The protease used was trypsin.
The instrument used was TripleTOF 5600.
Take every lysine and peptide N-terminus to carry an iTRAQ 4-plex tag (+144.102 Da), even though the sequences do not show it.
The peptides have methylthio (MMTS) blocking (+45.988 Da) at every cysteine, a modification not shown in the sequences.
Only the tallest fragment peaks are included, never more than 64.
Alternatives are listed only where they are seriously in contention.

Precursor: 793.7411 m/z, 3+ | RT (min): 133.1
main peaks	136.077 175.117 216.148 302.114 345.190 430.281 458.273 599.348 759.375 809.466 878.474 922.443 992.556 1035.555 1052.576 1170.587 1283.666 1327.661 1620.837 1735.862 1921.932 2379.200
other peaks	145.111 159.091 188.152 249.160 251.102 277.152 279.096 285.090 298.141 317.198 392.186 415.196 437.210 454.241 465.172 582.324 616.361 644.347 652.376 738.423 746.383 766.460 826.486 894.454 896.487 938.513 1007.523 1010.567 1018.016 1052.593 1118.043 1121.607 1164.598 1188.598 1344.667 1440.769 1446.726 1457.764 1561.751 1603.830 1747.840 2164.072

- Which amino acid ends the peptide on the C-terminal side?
  Arginine (R).

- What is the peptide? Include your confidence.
  AELWDYIYEPEARPVLDR 0.99

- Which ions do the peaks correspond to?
  Y immonium	136.077
cleaved tag	145.111
W immonium	159.091
y1	175.117
a1	188.152
b1	216.148
internal YI-CO	249.160
internal DY-CO	251.102
internal YI	277.152
internal DY	279.096
internal WD	302.114
a2	317.198
b2	345.190
internal LWD	415.196
a3	430.281
internal PEAR	454.241
b3	458.273
internal WDY	465.172
y5-NH3	582.324
y5	599.348
b4	644.347
y6-NH3	738.423
b5	759.375
y7-NH3	809.466
y7	826.486
b6	922.443
y8-NH3	938.513
y16^2+	1018.016
y9-NH3	1035.555
y9	1052.576
y10-NH3	1164.598
y11-NH3	1327.661
y11	1344.667
y12-NH3	1440.769
y12	1457.764
y13-NH3	1603.830
y13	1620.837
y14	1735.862
y15	1921.932
y17	2164.072
precursor	2379.200

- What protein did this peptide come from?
  ATP synthase gamma chain (atpG, B5ER43), residues 202 to 219.

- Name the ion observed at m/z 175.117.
  m/z 175.117 corresponds to y1, i.e. the last residue (R), charge 1+.

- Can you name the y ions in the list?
  y1, y5, y7, y9, y11, y12, y13, y14, y15, y16 and y17.

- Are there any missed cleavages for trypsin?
  There are none.